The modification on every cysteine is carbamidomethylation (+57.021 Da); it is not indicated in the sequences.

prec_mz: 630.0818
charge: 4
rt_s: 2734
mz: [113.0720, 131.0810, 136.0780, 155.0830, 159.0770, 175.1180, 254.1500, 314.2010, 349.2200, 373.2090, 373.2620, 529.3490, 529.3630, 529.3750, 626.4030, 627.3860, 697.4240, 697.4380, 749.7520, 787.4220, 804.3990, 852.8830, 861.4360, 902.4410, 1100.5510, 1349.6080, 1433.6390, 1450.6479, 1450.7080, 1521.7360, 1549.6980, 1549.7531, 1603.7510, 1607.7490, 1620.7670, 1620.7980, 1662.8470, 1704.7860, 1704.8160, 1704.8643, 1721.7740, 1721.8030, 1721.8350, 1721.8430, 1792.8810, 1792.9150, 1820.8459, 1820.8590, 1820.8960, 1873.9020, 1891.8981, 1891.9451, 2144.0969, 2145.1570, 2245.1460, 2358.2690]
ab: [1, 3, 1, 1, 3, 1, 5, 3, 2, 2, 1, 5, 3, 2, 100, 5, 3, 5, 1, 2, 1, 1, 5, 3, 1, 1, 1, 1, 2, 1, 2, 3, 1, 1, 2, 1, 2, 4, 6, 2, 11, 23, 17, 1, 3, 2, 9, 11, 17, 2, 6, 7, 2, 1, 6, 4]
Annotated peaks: 175.1180: y1 +R | 373.2620: y3 +VV | 529.3490: y5 +GV | 626.4030: y6 +P | 697.4380: y7 +A | 349.2200: y7++ | 159.0770: b2 +GT | 373.2090: b4 +IT | 1100.5510: b10 | 1607.7490: b14 | 804.3990: b14++ | 1721.8030: b15 +N | 1820.8960: b16 +V | 1891.8981: b17 +A | 254.1500: b3-H2O | 1704.7860: b15-NH3 | 852.8830: b15-NH3++ | 902.4410: b16-NH3++ | 1873.9020: b17-H2O | 131.0810: a2 | 155.0830: int. PG | 136.0780: Imm-Y
Proposed peptide: GTITFVTHENKESYNVAPGVVVR
Confidence: fairly confident, 90%
PTMs: none | Elemental formula: C112H177N31O35 | Theoretical neutral mass: 2516.3023 Da | Matched intensity: 61% | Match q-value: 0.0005 | Order taken from the database: G1-T2, I3-T4, F5-N10, K11-Y14, G19-V20

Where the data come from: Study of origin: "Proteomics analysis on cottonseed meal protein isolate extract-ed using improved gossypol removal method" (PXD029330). Source organism: Gossypium hirsutum. The study developed an alkaline extraction with an acidified ethanol gossypol-removal step to make a cottonseed meal protein isolate fit for human food. Label-free shotgun proteomics compared the isolate before and after gossypol removal, with three biological replicates each. Digestibility fractions from an in vitro pepsin and trypsin/chymotrypsin assay were also profiled. The sample: material: cottonseed meal protein isolate; treatment: gossypol removal (phosphoric acid in ethanol). enzyme=trypsin. MS/MS acquired on TripleTOF 6600.